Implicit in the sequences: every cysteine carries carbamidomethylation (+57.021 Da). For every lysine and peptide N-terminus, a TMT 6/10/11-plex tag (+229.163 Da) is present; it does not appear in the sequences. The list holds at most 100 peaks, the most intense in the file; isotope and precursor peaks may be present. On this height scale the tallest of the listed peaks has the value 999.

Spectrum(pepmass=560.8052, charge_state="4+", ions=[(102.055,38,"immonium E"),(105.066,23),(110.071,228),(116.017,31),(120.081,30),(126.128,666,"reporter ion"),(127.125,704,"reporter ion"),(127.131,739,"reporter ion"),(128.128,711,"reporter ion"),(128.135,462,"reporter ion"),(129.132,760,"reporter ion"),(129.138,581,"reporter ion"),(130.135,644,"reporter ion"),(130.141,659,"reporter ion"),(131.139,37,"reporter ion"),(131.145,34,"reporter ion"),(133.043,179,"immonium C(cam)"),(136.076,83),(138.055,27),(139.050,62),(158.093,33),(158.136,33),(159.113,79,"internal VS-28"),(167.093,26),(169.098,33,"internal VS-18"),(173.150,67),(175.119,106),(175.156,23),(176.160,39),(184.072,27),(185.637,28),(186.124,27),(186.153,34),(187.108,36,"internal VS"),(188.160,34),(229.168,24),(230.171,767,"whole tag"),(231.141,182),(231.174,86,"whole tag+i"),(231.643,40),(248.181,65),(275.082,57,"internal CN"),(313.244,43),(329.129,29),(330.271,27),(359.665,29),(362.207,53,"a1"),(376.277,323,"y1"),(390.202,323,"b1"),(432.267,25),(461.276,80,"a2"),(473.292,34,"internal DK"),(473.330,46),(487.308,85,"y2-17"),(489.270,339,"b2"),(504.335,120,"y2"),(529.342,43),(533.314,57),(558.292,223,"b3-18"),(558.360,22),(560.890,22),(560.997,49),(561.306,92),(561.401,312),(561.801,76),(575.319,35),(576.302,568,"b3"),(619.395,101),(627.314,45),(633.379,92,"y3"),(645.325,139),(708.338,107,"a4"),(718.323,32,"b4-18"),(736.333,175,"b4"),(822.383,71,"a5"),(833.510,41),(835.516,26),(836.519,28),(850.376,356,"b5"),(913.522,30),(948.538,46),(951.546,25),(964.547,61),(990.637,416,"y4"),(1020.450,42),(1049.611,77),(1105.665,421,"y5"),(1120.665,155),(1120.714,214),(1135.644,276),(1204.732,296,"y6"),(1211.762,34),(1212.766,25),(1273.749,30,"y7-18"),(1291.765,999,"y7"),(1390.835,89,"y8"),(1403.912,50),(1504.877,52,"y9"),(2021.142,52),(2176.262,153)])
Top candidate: CVSCNVSVDKEQK, 99%
Mods: only the fixed ones | Formula: C85[13C]12H165N22[15N]3O30S2 | Monoisotopic mass: 2239.1909 Da | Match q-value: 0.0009 | Protein: Protein Mis18-alpha (MIS18A, Q9NYP9) | Observed mass: 2239.192 Da | Residues the ladder does not order: none

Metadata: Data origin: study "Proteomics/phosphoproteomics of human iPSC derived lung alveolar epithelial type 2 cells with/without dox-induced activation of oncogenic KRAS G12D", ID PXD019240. Species: Homo sapiens. Digest: trypsin. The instrument used was Q Exactive HF-X. Peaks come from MaxQuant's processed lists, in which most multiply charged fragments are given as 1+.